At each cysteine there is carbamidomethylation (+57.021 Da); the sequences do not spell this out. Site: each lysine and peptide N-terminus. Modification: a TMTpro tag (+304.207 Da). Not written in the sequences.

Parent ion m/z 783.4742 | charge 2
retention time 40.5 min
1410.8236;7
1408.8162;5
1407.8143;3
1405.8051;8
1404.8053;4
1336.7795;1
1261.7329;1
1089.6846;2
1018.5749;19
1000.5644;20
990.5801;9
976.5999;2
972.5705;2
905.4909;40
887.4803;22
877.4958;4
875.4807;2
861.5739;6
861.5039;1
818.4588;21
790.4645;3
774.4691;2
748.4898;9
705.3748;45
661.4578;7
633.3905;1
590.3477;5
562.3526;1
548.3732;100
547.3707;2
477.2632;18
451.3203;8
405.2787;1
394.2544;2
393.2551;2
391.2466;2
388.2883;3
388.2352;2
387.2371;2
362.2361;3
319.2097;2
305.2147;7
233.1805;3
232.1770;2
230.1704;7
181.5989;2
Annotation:
- whole tag, 305.2147
- b1, 362.2361
- y1, 451.3203
- b2, 477.2632
- y2, 548.3732
- a3, 562.3526
- b3, 590.3477
- y3, 661.4578
- b4, 705.3748
- y4, 748.4898
- p-H2O++, 774.4691
- a5, 790.4645
- b5, 818.4588
- y5, 861.5739
- a6, 877.4958
- b6-H2O, 887.4803
- b6, 905.4909
- y6, 976.5999
- a7, 990.5801
- b7-H2O, 1000.5644
- b7, 1018.5749
- y7, 1089.6846
Interpretation: GDLDISIPK (0.99)
PTMs: only the fixed ones
Formula: C58[13C]14H122N12[15N]4O21
Theoretical neutral mass: 1564.9322 Da
Mass error: +1.1 ppm
Matched intensity: 84%
Bonds covered: 8 of 8
From protein: AHNAK nucleoprotein (Ahnak, E9Q616)
Position in protein: 4313-4321

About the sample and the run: Sample origin: Mus musculus. Recorded for this sample: multiplex: pooled TMTpro-16plex channels of mixed experimental conditions. Enzyme used for proteolysis: trypsin. The spectra come from Orbitrap Eclipse, and fragmentation was by HCD.